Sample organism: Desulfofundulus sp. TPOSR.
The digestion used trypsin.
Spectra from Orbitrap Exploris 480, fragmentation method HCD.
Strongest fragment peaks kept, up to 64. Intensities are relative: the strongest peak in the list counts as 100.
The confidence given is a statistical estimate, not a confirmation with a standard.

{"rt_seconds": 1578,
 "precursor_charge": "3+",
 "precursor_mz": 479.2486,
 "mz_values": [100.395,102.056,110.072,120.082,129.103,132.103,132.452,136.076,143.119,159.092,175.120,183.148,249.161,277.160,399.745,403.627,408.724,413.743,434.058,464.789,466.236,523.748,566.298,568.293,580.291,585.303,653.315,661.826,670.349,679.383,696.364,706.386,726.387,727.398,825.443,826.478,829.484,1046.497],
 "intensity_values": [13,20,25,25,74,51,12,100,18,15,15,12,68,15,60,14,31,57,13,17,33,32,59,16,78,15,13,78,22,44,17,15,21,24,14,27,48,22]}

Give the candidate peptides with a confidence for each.
IYLDDHLYVER
Assignment confidence: secure

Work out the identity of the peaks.
175.120 y1, 566.298 y4, 679.383 y5, 408.724 y6^2, 466.236 y7^2, 1046.497 y8, 523.748 y8^2, 580.291 y9^2, 661.826 y10^2, 277.160 b2, 653.315 y10-17^2, 249.161 a2, 102.056 imm E, 110.072 imm H, 136.076 imm Y